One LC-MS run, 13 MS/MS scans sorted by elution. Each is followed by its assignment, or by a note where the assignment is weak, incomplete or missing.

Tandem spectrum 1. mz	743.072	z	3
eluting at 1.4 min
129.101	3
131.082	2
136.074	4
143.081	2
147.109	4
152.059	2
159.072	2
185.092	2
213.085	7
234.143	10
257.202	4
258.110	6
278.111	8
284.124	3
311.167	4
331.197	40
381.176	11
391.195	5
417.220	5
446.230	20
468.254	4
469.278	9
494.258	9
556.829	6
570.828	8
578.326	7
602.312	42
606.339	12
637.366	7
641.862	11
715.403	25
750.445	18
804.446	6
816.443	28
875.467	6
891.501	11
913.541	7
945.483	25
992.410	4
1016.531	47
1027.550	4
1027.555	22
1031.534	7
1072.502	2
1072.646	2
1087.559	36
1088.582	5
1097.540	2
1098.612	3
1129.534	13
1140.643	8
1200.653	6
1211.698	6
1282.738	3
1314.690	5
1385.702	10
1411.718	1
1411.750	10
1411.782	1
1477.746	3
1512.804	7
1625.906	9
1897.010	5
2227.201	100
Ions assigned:
* 234.143 = y2 +SK
* 331.197 = y3 +P
* 446.230 = y4 +D
* 602.312 = y6 +GV
* 715.403 = y7 +L
* 816.443 = y8 +T
* 945.483 = y9 +E
* 1016.531 = y10 +A
* 1087.559 = y11 +A
* 1200.653 = y12 +L
* 1314.690 = y13 +N
* 1477.746 = y14 +Y
* 257.202 = b2 +KK
* 129.101 = b2²⁺
* 469.278 = b4 +PD
* 637.366 = b6 +PA
* 750.445 = b7 +I
* 1027.555 = b9 +YN
* 1140.643 = b10 +L
* 570.828 = b10²⁺
* 1211.698 = b11 +A
* 606.339 = b11²⁺
* 1282.738 = b12 +A
* 641.862 = b12²⁺
* 1411.750 = b13 +E
* 1512.804 = b14 +T
* 1625.906 = b15 +L
* 891.501 = b17²⁺ +GV
* 1897.010 = b18 +D
* 804.446 = b15-H2O²⁺
* 2227.201 = precursor
* 143.081 = int AA
* 185.092 = int PS
* 284.124 = int DPA
* 381.176 = int PDPA
* 391.195 = int IYN
* 494.258 = int PDPAI
* 136.074 = imm. Y
Proposed peptide: KKPDPAIYNLAAETLGVDPSK
Estimated probability: 99%

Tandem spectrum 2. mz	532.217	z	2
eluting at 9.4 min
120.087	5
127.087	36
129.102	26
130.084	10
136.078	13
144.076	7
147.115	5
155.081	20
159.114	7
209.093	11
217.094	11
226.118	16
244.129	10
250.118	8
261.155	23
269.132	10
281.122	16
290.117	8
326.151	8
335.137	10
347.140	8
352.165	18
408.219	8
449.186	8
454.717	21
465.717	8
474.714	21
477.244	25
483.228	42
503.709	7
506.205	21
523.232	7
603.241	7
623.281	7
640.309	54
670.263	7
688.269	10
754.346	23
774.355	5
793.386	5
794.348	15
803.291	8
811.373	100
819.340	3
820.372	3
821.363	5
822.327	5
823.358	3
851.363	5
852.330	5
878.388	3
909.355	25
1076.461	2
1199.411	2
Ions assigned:
* 147.115 = y1 +K
* 261.155 = y2 +N
* 408.219 = y3 +F
* 852.330 = y6 +NYS[+79.9663]
* 909.355 = y7 +G
* 503.709 = y8²⁺ +P
* 155.081 = b2 +GP
* 326.151 = b4 +GN
* 803.291 = b7 +YS[+79.9663]F
* 129.102 = y1-H2O
* 244.129 = y2-NH3
* 477.244 = y4-H3PO4
* 640.309 = y5-H3PO4
* 754.346 = y6-H3PO4
* 811.373 = y7-H3PO4
* 454.717 = y8-H3PO4²⁺
* 819.340 = b8-H3PO4
* 127.087 = a2
* 483.228 = precursor-H3PO4²⁺
* 335.137 = int GNY
* 136.078 = imm. Y
Proposed peptide: GPGNYS[+79.9663]FNK
Estimated probability: 99%

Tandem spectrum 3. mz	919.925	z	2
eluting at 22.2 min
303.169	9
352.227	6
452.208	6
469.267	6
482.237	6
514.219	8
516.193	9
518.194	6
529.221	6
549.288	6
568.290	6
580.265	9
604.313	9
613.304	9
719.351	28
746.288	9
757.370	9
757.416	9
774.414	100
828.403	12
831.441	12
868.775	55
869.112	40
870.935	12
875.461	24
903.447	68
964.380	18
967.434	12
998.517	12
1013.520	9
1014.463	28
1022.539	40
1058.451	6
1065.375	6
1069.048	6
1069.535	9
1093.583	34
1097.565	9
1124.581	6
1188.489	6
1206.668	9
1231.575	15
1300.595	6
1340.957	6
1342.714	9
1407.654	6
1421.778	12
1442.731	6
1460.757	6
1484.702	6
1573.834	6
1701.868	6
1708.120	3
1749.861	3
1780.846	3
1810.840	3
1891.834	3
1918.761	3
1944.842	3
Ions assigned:
* 774.414 = y6
* 875.461 = y7 +T
* 1022.539 = y8 +F
* 1093.583 = y9 +A
* 1206.668 = y10 +L
* 1421.778 = y12 +TN
* 746.288 = b6
* 964.380 = b8 +AF
* 719.351 = b7-H3PO4
* 967.434 = b9-H3PO4
* 870.935 = precursor-H3PO4²⁺
Proposed peptide: S[+79.9663]YSTNLAFTPPEYLR
Estimated probability: 65%
Runners-up: SYS[+79.9663]TNLAFTPPEYLR (15%); SYST[+79.9663]NLAFTPPEYLR (10%)

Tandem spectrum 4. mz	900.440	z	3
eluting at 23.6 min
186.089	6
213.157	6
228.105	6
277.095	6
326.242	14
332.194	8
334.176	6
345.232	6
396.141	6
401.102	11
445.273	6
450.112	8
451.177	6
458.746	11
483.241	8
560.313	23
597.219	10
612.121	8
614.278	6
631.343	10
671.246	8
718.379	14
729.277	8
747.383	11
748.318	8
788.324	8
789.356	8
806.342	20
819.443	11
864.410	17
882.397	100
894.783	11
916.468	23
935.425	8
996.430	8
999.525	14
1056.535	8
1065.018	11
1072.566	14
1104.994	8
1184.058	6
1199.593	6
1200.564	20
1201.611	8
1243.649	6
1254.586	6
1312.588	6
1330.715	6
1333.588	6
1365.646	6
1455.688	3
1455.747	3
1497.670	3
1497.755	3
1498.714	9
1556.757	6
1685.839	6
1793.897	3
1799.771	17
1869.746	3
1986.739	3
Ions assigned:
* 560.313 = y6
* 631.343 = y7 +A
* 718.379 = y8 +S
* 819.443 = y9 +T
* 916.468 = y10 +P
* 458.746 = y10²⁺
* 1312.588 = y14
* 935.425 = y20²⁺
* 213.157 = b2 +LV
* 326.242 = b3 +L
* 1243.649 = b13
* 1330.715 = b14 +S
* 999.525 = y11-H3PO4
* 1056.535 = y12-H3PO4
* 1065.018 = y25-H3PO4²⁺
* 1104.994 = y25-H2O²⁺
* 1685.839 = b19-H3PO4
Proposed peptide: LVLFGGATALEGNSGGTGT[+79.9663]PTSAGSAGIR
Estimated probability: 98%

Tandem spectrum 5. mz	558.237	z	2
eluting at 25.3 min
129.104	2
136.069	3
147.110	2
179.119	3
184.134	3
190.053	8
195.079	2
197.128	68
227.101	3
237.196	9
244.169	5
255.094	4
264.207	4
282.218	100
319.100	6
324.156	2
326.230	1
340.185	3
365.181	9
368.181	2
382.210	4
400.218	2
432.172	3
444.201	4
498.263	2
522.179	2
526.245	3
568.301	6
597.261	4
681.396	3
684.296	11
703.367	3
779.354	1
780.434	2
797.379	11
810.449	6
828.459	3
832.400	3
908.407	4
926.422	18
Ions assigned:
* 147.110 = y1 +K
* 244.169 = y2 +P
* 597.261 = y5 +VSS[+79.9663]
* 684.296 = y6 +S
* 797.379 = y7 +L
* 926.422 = y8 +E
* 190.053 = b1 +[+42.0106]-M[+15.9949]
* 319.100 = b2 +E
* 432.172 = b3 +L
* 400.218 = y4-H3PO4
* 828.459 = y8-H3PO4
* 908.407 = y8-H2O
* 368.181 = b3-CH4SO
Proposed peptide: [+42.0106]-M[+15.9949]ELSVSS[+79.9663]PK
Estimated probability: 75%
Runners-up: [+42.0106]-M[+15.9949]ELSVS[+79.9663]SPK (20%)

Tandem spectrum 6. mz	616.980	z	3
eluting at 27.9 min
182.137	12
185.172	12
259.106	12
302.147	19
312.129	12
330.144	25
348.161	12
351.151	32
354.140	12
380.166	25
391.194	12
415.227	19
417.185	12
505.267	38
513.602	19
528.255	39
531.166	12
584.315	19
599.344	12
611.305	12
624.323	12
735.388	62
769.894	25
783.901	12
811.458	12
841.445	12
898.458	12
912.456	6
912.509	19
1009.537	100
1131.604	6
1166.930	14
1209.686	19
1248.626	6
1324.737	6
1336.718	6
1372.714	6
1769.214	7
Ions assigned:
* 391.194 = y3 +SER
* 528.255 = y4 +H
* 841.445 = y7 +SLL
* 1009.537 = y9 +PA
* 505.267 = y9²⁺
* 1372.714 = y12 +YSL
* 735.388 = y13²⁺ +P
* 769.894 = y14-H3PO4²⁺
* 584.315 = precursor-H3PO4³⁺
* 611.305 = precursor-NH3³⁺
* 354.140 = int HSE
Proposed peptide: VLS[+79.9663]PYSLPASLLHSER
Estimated probability: 90%

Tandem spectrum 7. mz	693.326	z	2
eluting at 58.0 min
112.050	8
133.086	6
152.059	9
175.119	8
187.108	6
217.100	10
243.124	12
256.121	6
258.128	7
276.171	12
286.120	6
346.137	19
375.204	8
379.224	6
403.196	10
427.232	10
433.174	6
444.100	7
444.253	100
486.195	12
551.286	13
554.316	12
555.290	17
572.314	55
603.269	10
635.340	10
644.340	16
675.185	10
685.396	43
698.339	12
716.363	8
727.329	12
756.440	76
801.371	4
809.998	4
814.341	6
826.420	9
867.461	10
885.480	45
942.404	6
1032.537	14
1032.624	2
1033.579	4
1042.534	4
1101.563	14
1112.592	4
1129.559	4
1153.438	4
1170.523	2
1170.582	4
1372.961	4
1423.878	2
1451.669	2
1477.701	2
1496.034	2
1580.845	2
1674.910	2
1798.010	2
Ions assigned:
* 175.119 = y1 +R
* 276.171 = y2 +T
* 444.253 = y4 +PA
* 572.314 = y5 +Q
* 685.396 = y6 +L
* 756.440 = y7 +A
* 885.480 = y8 +E
* 1032.537 = y9 +F
* 187.108 = b2 +VS
* 814.341 = b7
* 942.404 = b8 +Q
* 427.232 = y4-NH3
* 555.290 = y5-NH3
* 867.461 = y8-H2O
* 1101.563 = y10-H3PO4
* 551.286 = y10-H3PO4²⁺
* 403.196 = b4-H3PO4
* 603.269 = b6-H3PO4
* 716.363 = b7-H3PO4
* 644.340 = precursor-H3PO4²⁺
Proposed peptide: VSS[+79.9663]FEALQPATR
Estimated probability: 99%

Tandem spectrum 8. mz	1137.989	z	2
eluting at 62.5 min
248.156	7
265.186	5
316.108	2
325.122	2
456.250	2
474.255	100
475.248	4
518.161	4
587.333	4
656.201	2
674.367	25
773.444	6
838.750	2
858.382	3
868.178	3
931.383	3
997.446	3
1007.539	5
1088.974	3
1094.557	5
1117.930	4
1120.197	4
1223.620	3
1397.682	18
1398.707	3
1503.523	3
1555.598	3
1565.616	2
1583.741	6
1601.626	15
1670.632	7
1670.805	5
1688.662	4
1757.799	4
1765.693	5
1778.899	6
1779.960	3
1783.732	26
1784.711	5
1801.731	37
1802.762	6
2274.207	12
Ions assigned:
* 248.156 = y2 +TK
* 474.255 = y4 +PE
* 587.333 = y5 +I
* 674.367 = y6 +S
* 773.444 = y7 +V
* 1007.539 = y9 +SF
* 1094.557 = y10 +S
* 1223.620 = y11 +E
* 1397.682 = y13 +SS
* 1583.741 = y15 +GE
* 1670.805 = y16 +S
* 1757.799 = y17 +S
* 316.108 = b3 +GEE
* 1601.626 = b16
* 1688.662 = b17 +S
* 1801.731 = b18 +I
* 456.250 = y4-H2O
* 1670.632 = b17-H2O
* 1783.732 = b18-H2O
Proposed peptide: GEEDSSSGESSESSFVSIPETK
Estimated probability: 99%

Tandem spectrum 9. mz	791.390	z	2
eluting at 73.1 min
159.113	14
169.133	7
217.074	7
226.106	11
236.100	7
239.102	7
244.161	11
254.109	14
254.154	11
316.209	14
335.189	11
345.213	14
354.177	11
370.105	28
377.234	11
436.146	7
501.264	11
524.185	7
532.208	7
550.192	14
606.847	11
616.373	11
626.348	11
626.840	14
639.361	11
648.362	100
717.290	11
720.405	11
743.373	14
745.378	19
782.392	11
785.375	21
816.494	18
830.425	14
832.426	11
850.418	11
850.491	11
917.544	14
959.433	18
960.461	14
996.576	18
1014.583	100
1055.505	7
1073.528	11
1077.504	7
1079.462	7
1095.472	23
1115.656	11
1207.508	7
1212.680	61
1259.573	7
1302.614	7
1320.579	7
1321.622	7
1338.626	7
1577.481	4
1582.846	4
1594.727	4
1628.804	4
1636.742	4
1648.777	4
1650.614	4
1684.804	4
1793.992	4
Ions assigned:
* 244.161 = y2 +PK
* 345.213 = y3 +T
* 616.373 = y6 +GLT
* 816.494 = y8 +LS
* 917.544 = y9 +T
* 1014.583 = y10 +P
* 1212.680 = y12 +PT
* 606.847 = y12²⁺
* 370.105 = b3 +STT[+79.9663]
* 1338.626 = b13
* 996.576 = y10-H2O
* 648.362 = y13-H3PO4²⁺
* 550.192 = b5-H2O
* 782.392 = precursor-H2O²⁺
Proposed peptide: STT[+79.9663]PTPTLSGLTTPK
Estimated probability: 60%
Runners-up: S[+79.9663]TTPTPTLSGLTTPK (35%); ST[+79.9663]TPTPTLSGLTTPK (5%)

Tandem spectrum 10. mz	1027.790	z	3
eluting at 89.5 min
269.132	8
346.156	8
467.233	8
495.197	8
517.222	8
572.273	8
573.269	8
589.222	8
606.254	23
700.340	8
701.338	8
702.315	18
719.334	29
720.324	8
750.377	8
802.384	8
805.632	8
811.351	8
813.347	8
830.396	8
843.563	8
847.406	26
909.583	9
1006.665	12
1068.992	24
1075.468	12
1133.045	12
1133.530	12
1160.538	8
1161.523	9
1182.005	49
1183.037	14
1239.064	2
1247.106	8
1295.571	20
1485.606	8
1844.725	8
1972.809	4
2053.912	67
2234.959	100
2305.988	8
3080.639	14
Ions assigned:
* 750.377 = y6
* 2234.959 = y19
* 2305.988 = y20 +A
* 1182.005 = y21²⁺ +G
* 1295.571 = y23²⁺ +NI
* 606.254 = b5
* 719.334 = b6 +I
* 1068.992 = y19-H3PO4²⁺
* 589.222 = b5-NH3
* 702.315 = b6-NH3
Proposed peptide: FSEQNIGAPPSYEEAVSDSRS[+79.9663]PVYSER
Estimated probability: 30%
Runners-up: FSEQNIGAPPSYEEAVS[+79.9663]DSRSPVYSER (10%); FSEQNIGAPPS[+79.9663]YEEAVSDSRSPVYSER (5%); FSEQNIGAPPSYEEAVSDS[+79.9663]RSPVYSER (5%)

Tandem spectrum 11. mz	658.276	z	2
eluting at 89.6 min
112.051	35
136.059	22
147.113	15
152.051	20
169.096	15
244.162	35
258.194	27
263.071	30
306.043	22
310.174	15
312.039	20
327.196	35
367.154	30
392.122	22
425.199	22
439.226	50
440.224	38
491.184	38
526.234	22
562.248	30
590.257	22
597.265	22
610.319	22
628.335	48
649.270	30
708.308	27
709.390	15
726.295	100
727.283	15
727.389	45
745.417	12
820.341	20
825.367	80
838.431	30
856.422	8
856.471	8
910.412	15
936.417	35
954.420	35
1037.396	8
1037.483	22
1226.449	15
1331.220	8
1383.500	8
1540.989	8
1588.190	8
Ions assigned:
* 147.113 = y1 +K
* 244.162 = y2 +P
* 597.265 = y5 +TAT[+79.9663]
* 726.295 = y6 +E
* 825.367 = y7 +V
* 954.420 = y8 +E
* 491.184 = b4
* 590.257 = b5 +V
* 820.341 = b7 +ET
* 628.335 = y6-H3PO4
* 708.308 = y6-H2O
* 727.389 = y7-H3PO4
* 936.417 = y8-H2O
* 649.270 = precursor-H2O²⁺
* 263.071 = int DM[+15.9949]
Proposed peptide: VDM[+15.9949]EVETAT[+79.9663]PK
Estimated probability: 98%

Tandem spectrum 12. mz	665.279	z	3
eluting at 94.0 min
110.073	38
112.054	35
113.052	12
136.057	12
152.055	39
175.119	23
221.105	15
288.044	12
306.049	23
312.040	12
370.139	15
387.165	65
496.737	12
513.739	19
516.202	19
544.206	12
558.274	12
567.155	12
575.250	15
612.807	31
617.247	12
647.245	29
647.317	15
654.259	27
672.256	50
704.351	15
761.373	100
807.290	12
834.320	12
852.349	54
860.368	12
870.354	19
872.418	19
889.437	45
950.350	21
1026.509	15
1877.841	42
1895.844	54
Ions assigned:
* 175.119 = y1 +R
* 704.351 = y6
* 761.373 = y7 +G
* 889.437 = y8 +Q
* 1026.509 = y9 +H
* 612.807 = y11²⁺ +PT
* 387.165 = b3 +RDD
* 516.202 = b4 +E
* 872.418 = y8-NH3
* 647.317 = y12-H3PO4²⁺
* 370.139 = b3-NH3
* 672.256 = b6-H3PO4
* 870.354 = b8-H3PO4
* 544.206 = b9-H2O²⁺
* 110.073 = imm. H
Proposed peptide: RDDESS[+79.9663]PTHQGSELAER
Estimated probability: 95%

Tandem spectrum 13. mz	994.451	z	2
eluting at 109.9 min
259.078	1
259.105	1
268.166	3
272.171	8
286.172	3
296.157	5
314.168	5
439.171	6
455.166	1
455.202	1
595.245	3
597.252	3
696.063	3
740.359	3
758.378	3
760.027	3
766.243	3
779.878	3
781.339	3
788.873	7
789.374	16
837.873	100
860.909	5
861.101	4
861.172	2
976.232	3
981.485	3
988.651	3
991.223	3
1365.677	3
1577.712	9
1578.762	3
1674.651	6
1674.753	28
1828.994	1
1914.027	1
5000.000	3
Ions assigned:
* 272.171 = y2 +PR
* 439.171 = y3 +S[+79.9663]
* 1577.712 = y14
* 1674.753 = y15 +P
* 837.873 = y15²⁺
* 314.168 = b3 +[+42.0106]-ASI
* 740.359 = y14-H3PO4²⁺
* 788.873 = y15-H3PO4²⁺
* 296.157 = b3-H2O
* 286.172 = a3
Proposed peptide: [+42.0106]-ASIPPPELDNDSLASS[+79.9663]PR
Estimated probability: 60%

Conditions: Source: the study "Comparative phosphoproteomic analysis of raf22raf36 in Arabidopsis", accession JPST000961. The sample under study is from Arabidopsis thaliana. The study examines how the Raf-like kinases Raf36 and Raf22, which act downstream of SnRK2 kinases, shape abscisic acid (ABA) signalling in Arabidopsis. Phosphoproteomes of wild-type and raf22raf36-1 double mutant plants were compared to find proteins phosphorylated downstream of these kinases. Proteins were proteolysed with trypsin. For these measurements the instrument was TripleTOF 5600.